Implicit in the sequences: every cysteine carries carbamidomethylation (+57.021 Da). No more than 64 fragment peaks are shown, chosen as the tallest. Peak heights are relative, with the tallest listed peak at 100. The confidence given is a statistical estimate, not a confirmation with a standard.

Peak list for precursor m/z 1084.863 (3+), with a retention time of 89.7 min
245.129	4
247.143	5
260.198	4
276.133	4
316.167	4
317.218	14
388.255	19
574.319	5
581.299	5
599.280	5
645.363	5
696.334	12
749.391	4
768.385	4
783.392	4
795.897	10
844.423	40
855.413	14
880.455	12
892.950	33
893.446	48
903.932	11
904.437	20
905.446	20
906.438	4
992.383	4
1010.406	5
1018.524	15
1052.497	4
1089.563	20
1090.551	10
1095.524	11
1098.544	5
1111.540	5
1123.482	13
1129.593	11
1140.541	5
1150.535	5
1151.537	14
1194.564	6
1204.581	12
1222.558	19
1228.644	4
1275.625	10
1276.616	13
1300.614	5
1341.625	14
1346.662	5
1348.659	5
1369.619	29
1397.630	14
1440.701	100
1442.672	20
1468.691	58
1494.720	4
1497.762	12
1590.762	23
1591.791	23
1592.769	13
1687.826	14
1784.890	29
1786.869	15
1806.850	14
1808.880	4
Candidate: GAVDETGAEASIVFVPPPFAADAIMEAADAGIK with a sodium ion in place of a proton (+21.982 Da) (unlocalised)
How sure: 0.90
Identified fragments: 245.13 int PF, 247.14 int VF, 260.20 y2, 316.17 int PFA, 317.22 y3, 388.26 y4, 574.32 y6, 599.28 int PPFAAD, 645.36 y7, 795.90 y16++, 844.42 y17++, 892.95 y18++, 893.45 y18++ isotope, 905.45 y9, 992.38 b11-H2O, 1010.41 b11, 1018.52 y10, 1089.56 y11, 1123.48 b12, 1194.56 a13, 1204.58 y12, 1222.56 b13, 1275.63 y13, 1341.63 a14, 1346.66 y14, 1369.62 b14, 1440.70 a15, 1468.69 b15, 1590.76 y16, 1687.83 y17, 1784.89 y18

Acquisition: Species sampled: Hyphomicrobium sp. MC8b. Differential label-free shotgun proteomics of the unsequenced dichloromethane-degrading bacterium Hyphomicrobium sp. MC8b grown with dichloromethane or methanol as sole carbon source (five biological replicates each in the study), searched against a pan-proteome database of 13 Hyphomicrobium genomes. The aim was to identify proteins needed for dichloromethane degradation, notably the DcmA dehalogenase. Experimental condition: strain: MC8b; material: cells; medium: mineral minimal medium; time: exponential phase; genome: PRJEB40967. The digestion used trypsin. Acquired on Q Exactive HF.